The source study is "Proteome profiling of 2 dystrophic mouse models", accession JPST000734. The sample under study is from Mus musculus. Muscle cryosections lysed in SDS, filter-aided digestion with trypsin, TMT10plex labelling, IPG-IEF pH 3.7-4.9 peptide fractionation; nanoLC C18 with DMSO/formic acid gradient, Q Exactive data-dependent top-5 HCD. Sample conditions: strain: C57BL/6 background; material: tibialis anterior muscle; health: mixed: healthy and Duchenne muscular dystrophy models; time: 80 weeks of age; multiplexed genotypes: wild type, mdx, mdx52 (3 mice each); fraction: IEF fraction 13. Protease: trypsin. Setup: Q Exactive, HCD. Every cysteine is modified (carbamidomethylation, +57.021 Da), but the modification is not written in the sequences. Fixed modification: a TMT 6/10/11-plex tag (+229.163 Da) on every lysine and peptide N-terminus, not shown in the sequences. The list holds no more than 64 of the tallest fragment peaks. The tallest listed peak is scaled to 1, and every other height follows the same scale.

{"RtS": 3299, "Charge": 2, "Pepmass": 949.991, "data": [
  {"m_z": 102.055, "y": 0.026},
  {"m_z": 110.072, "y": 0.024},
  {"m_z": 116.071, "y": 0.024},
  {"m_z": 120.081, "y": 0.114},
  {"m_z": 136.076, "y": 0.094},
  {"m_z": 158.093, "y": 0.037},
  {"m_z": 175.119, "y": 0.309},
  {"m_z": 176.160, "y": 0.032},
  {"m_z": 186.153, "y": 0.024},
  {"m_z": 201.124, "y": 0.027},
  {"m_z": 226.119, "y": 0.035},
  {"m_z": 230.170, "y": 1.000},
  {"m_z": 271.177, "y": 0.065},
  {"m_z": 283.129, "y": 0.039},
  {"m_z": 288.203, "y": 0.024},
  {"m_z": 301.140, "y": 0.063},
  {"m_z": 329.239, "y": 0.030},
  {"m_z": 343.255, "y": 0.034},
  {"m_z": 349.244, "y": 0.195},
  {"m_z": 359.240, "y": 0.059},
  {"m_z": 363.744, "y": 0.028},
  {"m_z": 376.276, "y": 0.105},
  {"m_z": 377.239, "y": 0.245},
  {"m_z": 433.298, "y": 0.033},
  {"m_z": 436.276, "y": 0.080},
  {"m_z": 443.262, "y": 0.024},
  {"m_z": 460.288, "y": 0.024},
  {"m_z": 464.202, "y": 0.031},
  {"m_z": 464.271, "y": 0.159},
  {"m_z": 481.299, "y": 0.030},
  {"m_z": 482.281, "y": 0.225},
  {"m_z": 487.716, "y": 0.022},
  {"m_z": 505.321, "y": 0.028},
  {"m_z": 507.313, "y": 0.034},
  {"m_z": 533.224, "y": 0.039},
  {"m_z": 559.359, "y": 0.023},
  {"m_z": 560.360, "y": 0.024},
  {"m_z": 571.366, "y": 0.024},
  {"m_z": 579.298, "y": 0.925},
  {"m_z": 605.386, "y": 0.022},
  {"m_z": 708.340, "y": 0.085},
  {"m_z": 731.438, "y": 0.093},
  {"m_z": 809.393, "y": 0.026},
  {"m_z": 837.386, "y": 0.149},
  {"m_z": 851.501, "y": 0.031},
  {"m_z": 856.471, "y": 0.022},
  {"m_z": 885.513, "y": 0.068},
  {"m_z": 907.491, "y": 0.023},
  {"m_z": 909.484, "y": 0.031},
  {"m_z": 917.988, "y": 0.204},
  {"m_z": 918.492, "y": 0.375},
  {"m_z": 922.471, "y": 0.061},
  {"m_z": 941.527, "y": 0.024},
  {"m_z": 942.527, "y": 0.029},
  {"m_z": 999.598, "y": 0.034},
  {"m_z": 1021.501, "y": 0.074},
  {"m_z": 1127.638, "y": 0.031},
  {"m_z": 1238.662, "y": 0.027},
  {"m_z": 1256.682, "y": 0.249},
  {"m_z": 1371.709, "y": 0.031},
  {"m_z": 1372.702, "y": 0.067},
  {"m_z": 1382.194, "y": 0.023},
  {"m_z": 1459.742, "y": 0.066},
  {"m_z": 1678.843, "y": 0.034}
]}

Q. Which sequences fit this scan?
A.
  FSN[+0.9840]EEIAM[+15.9949]ATVTALR (prob. 0.99)

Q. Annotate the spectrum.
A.
imm E 102.055
imm F 120.081
y1-NH3+ 158.093
y1+ 175.119
internal TV 201.124
cleaved tag 230.170
y2-NH3+ 271.177
y2+ 288.203
a1+ 349.244
y3+ 359.240
b1+ 377.239
a2+ 436.276
y4-NH3+ 443.262
y4+ 460.288
b2+ 464.271
y5+ 559.359
b3+ 579.298
b4+ 708.340
y7+ 731.438
a5+ 809.393
b5+ 837.386
y9-CH4SO+ 885.513
precursor-CH4SO++ 917.988
precursor-CH4SO++ M+1 918.492
b7+ 1021.501
y11-CH4SO+ 1127.638
y12-CH4SO+ 1256.682
y13-CH4SO+ 1371.709

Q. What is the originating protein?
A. Fructose-bisphosphate aldolase A (Aldoa, P05064), residues 244 to 258 (not unique: other genes encoding it, 1).

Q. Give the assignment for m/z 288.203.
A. The ion observed at m/z 288.203 is y2+. It represents the last 2 residues (LR), charge 1+.

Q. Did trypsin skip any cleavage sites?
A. Zero.

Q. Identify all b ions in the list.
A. b1, b2, b3, b4, b5 and b7.